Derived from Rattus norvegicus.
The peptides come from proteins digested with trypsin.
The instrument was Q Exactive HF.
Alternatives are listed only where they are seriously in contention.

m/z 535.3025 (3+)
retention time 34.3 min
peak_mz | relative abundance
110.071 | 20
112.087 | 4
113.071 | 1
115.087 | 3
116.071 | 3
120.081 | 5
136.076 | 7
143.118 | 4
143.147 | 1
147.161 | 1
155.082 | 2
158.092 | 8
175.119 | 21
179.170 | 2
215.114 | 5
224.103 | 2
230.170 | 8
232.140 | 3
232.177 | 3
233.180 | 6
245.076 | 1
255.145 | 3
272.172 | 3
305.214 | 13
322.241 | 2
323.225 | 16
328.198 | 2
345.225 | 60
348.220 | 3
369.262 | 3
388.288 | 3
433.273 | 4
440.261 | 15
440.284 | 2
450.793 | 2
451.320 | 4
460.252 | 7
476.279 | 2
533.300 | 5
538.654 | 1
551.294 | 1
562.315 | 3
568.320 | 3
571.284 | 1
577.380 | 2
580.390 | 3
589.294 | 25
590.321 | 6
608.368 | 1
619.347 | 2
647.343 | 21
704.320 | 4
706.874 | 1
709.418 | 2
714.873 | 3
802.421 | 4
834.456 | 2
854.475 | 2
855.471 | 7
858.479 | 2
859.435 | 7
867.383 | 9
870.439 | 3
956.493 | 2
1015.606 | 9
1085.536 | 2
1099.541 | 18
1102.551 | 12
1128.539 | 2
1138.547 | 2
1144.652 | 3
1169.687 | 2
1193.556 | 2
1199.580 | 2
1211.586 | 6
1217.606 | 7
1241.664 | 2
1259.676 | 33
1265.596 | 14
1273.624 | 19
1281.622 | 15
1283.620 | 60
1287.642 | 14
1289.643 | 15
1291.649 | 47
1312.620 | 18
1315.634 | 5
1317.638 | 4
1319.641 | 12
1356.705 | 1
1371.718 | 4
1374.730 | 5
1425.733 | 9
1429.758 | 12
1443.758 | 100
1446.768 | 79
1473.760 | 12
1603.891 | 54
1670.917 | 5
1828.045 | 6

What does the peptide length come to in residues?
A total of 8 residues.

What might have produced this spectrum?
[+304.2071]-K[+304.2071]YDEDLGR
Confidence: high
Lower-ranked matches: none

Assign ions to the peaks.
112.09: Imm-R-NH3, 136.08: Imm-Y, 158.09: y(1)-NH3, 175.12: y(1), 215.11: y(2)-NH3, 232.14: y(2), 305.21: tag ion, 328.20: y(3)-NH3, 345.23: y(3), 369.26: b(1) 2+, 450.79: b(2) 2+, 460.25: y(4), 571.28: y(5)-H2O, 589.29: y(5), 704.32: y(6), 706.87: b(7)-NH3 2+, 867.38: y(7), 1015.61: b(3), 1144.65: b(4), 1241.66: b(5)-H2O, 1259.68: b(5), 1603.89: precursor

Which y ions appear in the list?
y1, y2, y3, y4, y5, y6 and y7.

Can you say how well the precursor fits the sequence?
Calculated m/z 535.3027 implies an error of -0.4 ppm.

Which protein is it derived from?
Spermatogenesis associated, serine-rich 2 (Spats2, A0A8I6ANK6), residues 363 to 370 (not unique: other genes encoding it, 1).